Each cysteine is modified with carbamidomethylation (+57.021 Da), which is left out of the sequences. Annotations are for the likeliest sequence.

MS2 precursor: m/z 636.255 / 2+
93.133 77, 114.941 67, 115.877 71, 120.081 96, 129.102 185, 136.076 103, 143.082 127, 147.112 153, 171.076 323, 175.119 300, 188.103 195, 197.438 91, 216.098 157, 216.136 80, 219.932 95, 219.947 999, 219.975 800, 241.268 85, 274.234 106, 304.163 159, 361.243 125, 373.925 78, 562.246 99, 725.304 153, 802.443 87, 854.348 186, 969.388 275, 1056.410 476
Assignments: 1056.410 y8; 175.119 y1; 969.388 y7; 188.103 a2; 854.348 y6; 304.163 y2; 216.098 b2; 725.304 y5; 136.076 Y immonium; 562.246 y4
Likeliest peptide: NTSDEYEEER, almost certain
PTMs: none
Chemical formula: C50H74N14O25
Calculated mass: 1270.4950 Da
Intensity explained: 37%
Protein: Signal recognition particle subunit SRP72 (Srp72, Q5BHY9)
Location: 137-146
Organism: Drosophila melanogaster
Observed mass: 1270.495 Da
Residues the ladder does not order: N1-T2

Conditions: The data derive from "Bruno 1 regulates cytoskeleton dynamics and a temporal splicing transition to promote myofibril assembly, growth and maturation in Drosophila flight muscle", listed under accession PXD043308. The material is from Drosophila melanogaster. Experimental condition: material: flight muscle. The proteins had been digested by trypsin. Run on Q Exactive HF, fragmented with HCD.